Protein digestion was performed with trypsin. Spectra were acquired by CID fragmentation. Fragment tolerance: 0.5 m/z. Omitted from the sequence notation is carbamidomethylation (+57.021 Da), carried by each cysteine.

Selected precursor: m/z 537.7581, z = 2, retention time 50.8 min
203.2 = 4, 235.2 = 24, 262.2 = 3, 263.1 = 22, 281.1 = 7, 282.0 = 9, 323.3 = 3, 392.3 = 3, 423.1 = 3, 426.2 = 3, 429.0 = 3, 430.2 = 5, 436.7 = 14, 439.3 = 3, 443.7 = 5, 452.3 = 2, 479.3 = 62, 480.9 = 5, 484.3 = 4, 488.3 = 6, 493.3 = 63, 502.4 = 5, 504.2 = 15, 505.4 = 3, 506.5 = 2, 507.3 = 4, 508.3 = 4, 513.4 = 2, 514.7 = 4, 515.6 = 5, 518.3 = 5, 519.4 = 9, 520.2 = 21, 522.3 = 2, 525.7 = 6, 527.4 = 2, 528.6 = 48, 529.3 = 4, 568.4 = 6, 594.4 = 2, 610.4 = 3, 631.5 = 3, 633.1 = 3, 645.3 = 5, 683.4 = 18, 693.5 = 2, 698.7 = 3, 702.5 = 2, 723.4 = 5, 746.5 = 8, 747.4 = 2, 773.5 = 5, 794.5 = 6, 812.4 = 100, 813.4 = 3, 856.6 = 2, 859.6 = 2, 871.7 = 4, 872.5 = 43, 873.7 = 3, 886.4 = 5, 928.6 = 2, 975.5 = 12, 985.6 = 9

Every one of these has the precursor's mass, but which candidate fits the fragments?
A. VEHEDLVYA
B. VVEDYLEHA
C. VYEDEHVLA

C fits best.

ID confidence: 0.99
Identified fragments: y2 203.2, a2 235.2, b2 263.1, b3 392.3, b7^2+ 436.7, y4 439.3, y8-H2O^2+ or a4 479.3, y8^2+ 488.3, b8^2+ 493.3, b4 507.3, precursor-H2O^2+ 528.6, y5 568.4, y6 683.4, b6 773.5, y7-H2O 794.5, y7 812.4, y7 M+1 813.4, b7 872.5, b7 M+1 873.7, y8 975.5, b8 985.6